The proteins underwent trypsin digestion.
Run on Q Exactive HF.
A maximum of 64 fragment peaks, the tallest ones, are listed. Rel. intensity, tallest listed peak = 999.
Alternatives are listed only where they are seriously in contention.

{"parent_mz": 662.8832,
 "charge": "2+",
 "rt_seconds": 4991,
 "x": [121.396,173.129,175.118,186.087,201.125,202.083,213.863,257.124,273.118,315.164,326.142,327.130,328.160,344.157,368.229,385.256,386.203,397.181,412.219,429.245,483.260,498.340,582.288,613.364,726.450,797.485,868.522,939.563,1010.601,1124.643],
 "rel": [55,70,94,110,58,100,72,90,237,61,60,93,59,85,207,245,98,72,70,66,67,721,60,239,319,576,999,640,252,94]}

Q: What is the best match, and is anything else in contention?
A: LSNAAAALDLPLR
ID confidence: near certain, 99%

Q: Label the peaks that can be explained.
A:
  173.129 a2
  175.118 y1
  186.087 int NA
  201.125 b2
  202.083 int SN
  257.124 int NAA
  273.118 int SNA
  315.164 b3
  328.160 int NAAA
  344.157 int SNAA
  368.229 y3-NH3
  385.256 y3
  386.203 b4
  498.340 y4
  582.288 b7-NH3
  613.364 y5
  726.450 y6
  797.485 y7
  868.522 y8
  939.563 y9
  1010.601 y10
  1124.643 y11

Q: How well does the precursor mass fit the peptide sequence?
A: Referenced to the computed m/z of 662.8828, the error is +0.6 ppm.